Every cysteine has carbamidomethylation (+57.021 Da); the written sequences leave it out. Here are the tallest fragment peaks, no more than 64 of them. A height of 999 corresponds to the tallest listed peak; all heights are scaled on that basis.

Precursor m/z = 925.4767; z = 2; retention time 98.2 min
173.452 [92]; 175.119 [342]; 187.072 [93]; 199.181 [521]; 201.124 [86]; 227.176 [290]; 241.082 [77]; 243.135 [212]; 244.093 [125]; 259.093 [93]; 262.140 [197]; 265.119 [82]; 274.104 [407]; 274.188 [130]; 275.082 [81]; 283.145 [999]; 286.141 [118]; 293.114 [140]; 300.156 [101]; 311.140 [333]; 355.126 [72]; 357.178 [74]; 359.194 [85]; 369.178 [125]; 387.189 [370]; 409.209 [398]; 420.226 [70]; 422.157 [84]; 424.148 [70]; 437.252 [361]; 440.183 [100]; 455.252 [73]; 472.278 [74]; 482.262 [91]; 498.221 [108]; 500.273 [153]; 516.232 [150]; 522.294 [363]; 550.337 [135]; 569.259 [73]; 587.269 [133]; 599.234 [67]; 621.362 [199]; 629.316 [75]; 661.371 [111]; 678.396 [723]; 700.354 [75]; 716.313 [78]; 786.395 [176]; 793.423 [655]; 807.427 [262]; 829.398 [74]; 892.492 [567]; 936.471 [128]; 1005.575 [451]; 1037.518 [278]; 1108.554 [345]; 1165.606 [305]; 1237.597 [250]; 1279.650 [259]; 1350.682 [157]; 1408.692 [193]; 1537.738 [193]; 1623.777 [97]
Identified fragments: a2 199.181; b2 227.176; y2 262.140; internal-SGE 274.104; internal-GEV 286.141; internal-GEL 300.156; internal-LSGE 387.189; y3 409.209; a5 472.278; b5-H2O 482.262; b5 500.273; y4 522.294; y5 621.362; y7 807.427; y8 936.471; y9 1037.518; y10 1108.554; y11 1237.597; y12 1350.682; y15 1623.777
Call: ILSGELEATEGEVIFDK 0.99
Molecular formula: C82H132N18O30 | Theoretical neutral mass: 1848.9357 Da | Error: +1.7 ppm | Intensity explained: 36% | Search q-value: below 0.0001 | From protein: ABC transporter, ATP-binding protein (HMPREF0397_0640, D5RBQ5) | Measured neutral mass: 1848.939 Da
Another precursor seems to contribute: FYEENCLVDQIYVR, 2+, precursor 924.44. Ions: y1 175.119; y2 274.188; b2 311.140; y3 437.252; b3 440.183; y4 550.337; y5 678.396; y6 793.423; y7 892.492; y8 1005.575; y9 1165.606; y10 1279.650; y11 1408.692; y12 1537.738

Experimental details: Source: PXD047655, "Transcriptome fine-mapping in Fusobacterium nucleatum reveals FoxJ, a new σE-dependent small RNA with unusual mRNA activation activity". The analysed material came from Fusobacterium nucleatum subsp. nucleatum ATCC 23726. Sample details: strain: ATCC 23726; material: cells; genome: NZ_CP028109.1. Peptides were generated by digestion with trypsin. Spectra were acquired by HCD fragmentation; the instrument was Orbitrap Fusion.